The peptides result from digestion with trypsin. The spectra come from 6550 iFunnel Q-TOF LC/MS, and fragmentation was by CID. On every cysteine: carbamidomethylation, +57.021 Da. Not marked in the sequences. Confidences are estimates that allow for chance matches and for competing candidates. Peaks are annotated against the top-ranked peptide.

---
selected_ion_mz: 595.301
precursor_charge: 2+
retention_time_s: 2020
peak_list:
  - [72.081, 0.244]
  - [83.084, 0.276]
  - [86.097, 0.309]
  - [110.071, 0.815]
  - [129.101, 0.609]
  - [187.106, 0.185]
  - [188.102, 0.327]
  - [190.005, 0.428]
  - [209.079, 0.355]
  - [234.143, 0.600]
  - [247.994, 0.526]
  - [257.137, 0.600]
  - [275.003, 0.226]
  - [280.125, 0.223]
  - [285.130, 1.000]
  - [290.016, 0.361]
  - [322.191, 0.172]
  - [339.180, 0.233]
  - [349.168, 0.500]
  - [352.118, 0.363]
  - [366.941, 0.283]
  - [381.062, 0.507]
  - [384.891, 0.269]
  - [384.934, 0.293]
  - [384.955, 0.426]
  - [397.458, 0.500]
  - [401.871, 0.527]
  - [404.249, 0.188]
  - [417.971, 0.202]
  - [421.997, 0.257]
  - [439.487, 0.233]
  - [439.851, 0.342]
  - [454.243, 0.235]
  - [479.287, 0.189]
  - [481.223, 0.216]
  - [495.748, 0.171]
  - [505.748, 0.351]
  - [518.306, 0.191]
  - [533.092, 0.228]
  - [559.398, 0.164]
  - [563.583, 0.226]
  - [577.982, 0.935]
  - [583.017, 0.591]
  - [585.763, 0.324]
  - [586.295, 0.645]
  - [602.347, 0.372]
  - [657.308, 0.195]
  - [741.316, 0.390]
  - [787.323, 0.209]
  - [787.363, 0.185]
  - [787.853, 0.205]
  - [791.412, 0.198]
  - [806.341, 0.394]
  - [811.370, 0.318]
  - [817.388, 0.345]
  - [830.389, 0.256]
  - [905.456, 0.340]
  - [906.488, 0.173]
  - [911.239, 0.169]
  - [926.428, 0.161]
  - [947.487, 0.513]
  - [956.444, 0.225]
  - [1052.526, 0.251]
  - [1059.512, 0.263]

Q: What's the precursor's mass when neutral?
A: The m/z less the proton mass (1.00728), all multiplied by 2, is 1188.587 Da.

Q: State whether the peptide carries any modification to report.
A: None.

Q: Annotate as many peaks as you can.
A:
234.143: y2 +SK
404.249: y4 +AV
905.456: y9
1052.526: y10 +F
285.130: b2 +HF
657.308: b6
956.444: b9 +EAV
129.101: y1-H2O
257.137: a2
586.295: p-H2O²⁺
72.081: imm V
86.097: imm L/I
110.071: imm H

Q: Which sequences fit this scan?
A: HFSGLDEAVSK (0.99)

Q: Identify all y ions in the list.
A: y2, y4, y9 and y10.

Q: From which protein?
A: CCT-theta (L484_025149, W9RAQ1, Morus notabilis), residues 16 to 26.